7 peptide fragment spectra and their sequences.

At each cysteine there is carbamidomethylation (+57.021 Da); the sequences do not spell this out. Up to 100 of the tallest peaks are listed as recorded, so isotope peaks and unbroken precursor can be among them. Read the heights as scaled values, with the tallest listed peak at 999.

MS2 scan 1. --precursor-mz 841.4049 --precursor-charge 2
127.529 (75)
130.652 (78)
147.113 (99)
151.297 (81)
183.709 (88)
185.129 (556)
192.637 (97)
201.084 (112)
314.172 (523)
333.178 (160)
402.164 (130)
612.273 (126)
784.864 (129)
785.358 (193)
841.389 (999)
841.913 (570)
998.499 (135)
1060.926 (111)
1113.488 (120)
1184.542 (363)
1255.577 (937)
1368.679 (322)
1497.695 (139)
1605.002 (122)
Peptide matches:
* IAEIAALQDTWDGEK with a sodium ion in place of a proton (+21.982 Da); the site is not settled: fairly high
Protein's organism: Trichoplusia ni
Observed mass: 1680.795 Da
Explained peaks: 147.113 (y1) | 333.178 (y3) | 1113.488 (y9) | 1184.542 (y10) | 1255.577 (y11) | 1497.695 (y13) | 784.864 (y14 2+) | 185.129 (b2) | 314.172 (b3)

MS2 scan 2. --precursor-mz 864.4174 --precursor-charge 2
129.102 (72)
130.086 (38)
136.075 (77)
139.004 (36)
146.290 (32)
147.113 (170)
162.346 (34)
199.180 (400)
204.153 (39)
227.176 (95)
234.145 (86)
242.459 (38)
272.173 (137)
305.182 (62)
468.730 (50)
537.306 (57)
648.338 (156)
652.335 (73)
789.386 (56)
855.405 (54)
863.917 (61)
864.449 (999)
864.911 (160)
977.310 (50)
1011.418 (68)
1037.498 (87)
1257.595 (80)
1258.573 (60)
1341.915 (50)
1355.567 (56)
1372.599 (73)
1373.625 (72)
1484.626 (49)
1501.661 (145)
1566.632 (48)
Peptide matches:
* LLEN(deam)GYTFHDYNIK: fairly high
Molecular formula: C80H114N18O25
Mass error: -0.0 ppm
Intensity explained: 43%
Backbone bonds with an ion: 9 of 13
Observed mass: 1726.820 Da
Explained peaks: 147.113 (y1) | 537.306 (y4) | 652.335 (y5) | 789.386 (y6) | 468.730 (y7 2+) | 1037.498 (y8) | 1257.595 (y10) | 1372.599 (y11) | 1501.661 (y12) | 227.176 (b2) | 129.102 (y1-H2O) | 130.086 (y1-NH3) | 1355.567 (y11-NH3) | 1484.626 (y12-NH3) | 199.180 (a2) | 855.405 (prec-H2O 2+) | 136.075 (immonium Y)

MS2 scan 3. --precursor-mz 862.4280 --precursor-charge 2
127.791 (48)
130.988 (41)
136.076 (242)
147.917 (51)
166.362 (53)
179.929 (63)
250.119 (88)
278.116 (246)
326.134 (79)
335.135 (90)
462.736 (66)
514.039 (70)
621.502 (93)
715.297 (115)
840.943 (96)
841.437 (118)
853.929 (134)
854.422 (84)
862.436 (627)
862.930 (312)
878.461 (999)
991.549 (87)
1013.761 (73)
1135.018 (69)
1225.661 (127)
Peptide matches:
* NYGYAYIPGSFETLK via the M+1 peak: fairly high
Molecular formula: C82H115N17O24
Intensity explained: 46%
Backbone bonds with an ion: 5 of 14
Protein's organism: Trichoplusia ni
Observed mass: 1722.841 Da (M+1 peak)
Explained peaks: 878.461 (y8) | 991.549 (y9) | 1225.661 (y11) | 278.116 (b2) | 335.135 (b3) | 250.119 (a2) | 136.076 (immonium Y)

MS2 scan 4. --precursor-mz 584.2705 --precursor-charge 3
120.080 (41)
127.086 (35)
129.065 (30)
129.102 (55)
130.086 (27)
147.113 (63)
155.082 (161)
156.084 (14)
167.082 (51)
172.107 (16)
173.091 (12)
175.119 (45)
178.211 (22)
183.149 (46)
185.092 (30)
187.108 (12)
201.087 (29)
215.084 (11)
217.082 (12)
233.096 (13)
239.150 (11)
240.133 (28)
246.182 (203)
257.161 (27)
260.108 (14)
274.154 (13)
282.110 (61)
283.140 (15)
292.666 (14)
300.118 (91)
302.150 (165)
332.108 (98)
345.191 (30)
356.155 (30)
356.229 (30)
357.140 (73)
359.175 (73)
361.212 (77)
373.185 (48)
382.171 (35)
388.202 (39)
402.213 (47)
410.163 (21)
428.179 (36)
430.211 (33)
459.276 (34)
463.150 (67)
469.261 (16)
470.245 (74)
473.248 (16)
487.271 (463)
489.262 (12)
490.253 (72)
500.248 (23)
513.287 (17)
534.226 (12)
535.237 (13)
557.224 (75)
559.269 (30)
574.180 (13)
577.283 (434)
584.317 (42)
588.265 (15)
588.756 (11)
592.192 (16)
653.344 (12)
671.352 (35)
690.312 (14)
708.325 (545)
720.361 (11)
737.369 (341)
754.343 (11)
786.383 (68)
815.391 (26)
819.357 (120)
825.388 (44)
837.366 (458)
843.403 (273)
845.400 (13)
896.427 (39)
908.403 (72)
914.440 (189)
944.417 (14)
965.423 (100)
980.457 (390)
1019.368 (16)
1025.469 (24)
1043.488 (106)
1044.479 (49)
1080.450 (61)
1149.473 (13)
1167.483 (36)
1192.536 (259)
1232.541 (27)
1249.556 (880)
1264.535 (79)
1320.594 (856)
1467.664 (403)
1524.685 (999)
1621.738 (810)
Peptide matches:
* GAPGFAGPDGADGYRGER via the M+1 peak: fairly high
Molecular formula: C74H108N24O26
Intensity explained: 51%
Backbone bonds with an ion: 9 of 17
Protein's organism: Trichoplusia ni
Observed mass: 1749.790 Da (M+1 peak)
Explained peaks: 175.119 (y1) | 737.369 (y6) | 980.457 (y9) | 1192.536 (y11) | 1249.556 (y12) | 1320.594 (y13) | 1467.664 (y14) | 1524.685 (y15) | 1621.738 (y16) | 129.065 (b2) | 283.140 (b4) | 430.211 (b5) | 1232.541 (y12-NH3) | 402.213 (a5) | 127.086 (int. PG-CO) | 155.082 (int. PG) | 302.150 (int. PGF) | 373.185 (int. APGF) | 120.080 (immonium F) | 156.084 (int. PG iso1)
Likely interfering peptide: KQMVPSDGAEMSEDVK (3+), giving 147.113 (y1) | 246.182 (y2) | 257.161 (b2) | 361.212 (y3) | 388.202 (b3) | 487.271 (b4) | 490.253 (y4) | 577.283 (y5) | 671.352 (b6) | 708.325 (y6) | 786.383 (b7) | 837.366 (y7) | 843.403 (b8) | 908.403 (y8) | 914.440 (b9) | 965.423 (y9) | 1043.488 (b10) | 1080.450 (y10) | 1167.483 (y11) | 1264.535 (y12)

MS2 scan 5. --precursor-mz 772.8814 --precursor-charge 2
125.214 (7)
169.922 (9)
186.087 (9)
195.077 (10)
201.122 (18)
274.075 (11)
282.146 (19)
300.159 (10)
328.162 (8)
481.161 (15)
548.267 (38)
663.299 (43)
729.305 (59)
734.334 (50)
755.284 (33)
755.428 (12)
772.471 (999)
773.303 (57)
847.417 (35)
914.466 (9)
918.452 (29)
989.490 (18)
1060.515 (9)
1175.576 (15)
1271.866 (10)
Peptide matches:
* EVAANAAAIAN(deam)GEQSK: high
Molecular formula: C63H105N19O26
Mass error: +0.3 ppm
Intensity explained: 19%
Backbone bonds with an ion: 8 of 15
Protein's organism: Trichoplusia ni
Observed mass: 1543.748 Da
Explained peaks: 548.267 (y5) | 663.299 (y6) | 734.334 (y7) | 847.417 (y8) | 918.452 (y9) | 989.490 (y10) | 1060.515 (y11) | 300.159 (b3) | 282.146 (b3-H2O) | 201.122 (a2) | 186.087 (int. AN) | 328.162 (int. AANA)

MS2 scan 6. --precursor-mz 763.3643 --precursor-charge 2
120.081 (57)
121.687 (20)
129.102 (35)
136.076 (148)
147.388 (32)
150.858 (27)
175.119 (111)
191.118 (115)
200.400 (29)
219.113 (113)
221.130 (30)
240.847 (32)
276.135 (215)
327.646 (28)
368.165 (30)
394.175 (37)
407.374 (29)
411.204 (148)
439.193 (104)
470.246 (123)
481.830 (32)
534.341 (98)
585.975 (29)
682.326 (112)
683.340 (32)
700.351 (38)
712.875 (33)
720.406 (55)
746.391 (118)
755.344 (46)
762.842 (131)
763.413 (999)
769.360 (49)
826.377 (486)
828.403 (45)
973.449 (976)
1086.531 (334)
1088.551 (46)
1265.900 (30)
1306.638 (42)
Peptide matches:
* AFGYIFGSPDTGHR via the M+1 peak: high
Molecular formula: C70H97N19O20
Intensity explained: 60%
Backbone bonds with an ion: 9 of 13
Observed mass: 1524.714 Da (M+1 peak)
Explained peaks: 175.119 (y1) | 470.246 (y4) | 682.326 (y6) | 769.360 (y7) | 826.377 (y8) | 973.449 (y9) | 1086.531 (y10) | 219.113 (b2) | 276.135 (b3) | 439.193 (b4) | 191.118 (a2) | 411.204 (a4) | 120.081 (immonium F) | 136.076 (immonium Y)

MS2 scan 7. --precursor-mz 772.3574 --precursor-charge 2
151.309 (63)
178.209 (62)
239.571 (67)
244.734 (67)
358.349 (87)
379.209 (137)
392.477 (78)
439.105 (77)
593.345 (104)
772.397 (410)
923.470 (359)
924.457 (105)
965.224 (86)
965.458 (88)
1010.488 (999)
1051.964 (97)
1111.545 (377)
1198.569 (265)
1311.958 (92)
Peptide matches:
* ETNSTSSNETIGFR via the M+1 peak: fairly high
Molecular formula: C62H99N19O27
Intensity explained: 62%
Backbone bonds with an ion: 6 of 13
Protein's organism: Trichoplusia ni
Observed mass: 1542.700 Da (M+1 peak)
Explained peaks: 379.209 (y3) | 593.345 (y5) | 923.470 (y8) | 1010.488 (y9) | 1111.545 (y10) | 1198.569 (y11)

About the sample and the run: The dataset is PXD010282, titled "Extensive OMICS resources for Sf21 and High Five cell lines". Species in the dataset: Spodoptera frugiperda and Trichoplusia ni. For digestion, trypsin was used. Fragment m/z values are singly charged equivalents where a charge could be assigned, and as recorded otherwise.